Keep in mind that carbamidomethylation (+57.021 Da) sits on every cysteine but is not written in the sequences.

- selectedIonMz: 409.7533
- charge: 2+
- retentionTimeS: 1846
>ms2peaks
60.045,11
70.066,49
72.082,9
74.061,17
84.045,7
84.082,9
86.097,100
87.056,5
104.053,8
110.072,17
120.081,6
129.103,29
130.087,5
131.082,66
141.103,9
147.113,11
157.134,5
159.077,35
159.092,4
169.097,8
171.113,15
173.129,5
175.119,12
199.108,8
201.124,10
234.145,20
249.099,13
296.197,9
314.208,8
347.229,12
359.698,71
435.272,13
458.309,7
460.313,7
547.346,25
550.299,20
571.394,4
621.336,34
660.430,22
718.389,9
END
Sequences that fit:
  SALSIISK (0.99)
Modified residues: none
Chemical formula: C36H67N9O12
Calculated mass: 817.4909 Da
Precursor error: +1.4 ppm
Backbone bonds with an ion: 6 of 7
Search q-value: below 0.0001
Protein: Type II toxin-antitoxin system RelE/ParE family toxin (GPY51_06535, A0A6L9JH76)
Position in protein: 31-38
Organism: Photorhabdus laumondii
Neutral mass: 817.492 Da
Residues whose order the peaks leave open: S1-A2
Explained peaks: y(1) 147.113; y(2) 234.145; y(3) 347.229; y(4) 460.313; y(5) 547.346; y(6) 660.430; b(2) 159.077; y(1)-18 129.103; y(1)-17 130.087; a(1) 60.045; a(2) 131.082; LS-28 internal 173.129; LS internal 201.124; LSI-18 internal 296.197; LSI internal 314.208; imm. K-17 84.082; imm. L/I 86.097
Probable second peptide in the scan: TPADLFR, charge 2, m/z 410.22; its peaks: y(1) 175.119; b(2) 199.108; y(3) 435.272; y(4) 550.299; y(5) 621.336; y(6) 718.389

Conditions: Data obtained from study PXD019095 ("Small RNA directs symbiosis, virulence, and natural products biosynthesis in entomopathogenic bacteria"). The analysed material came from Photorhabdus laumondii. enzyme=trypsin. Which instrument? Q Exactive.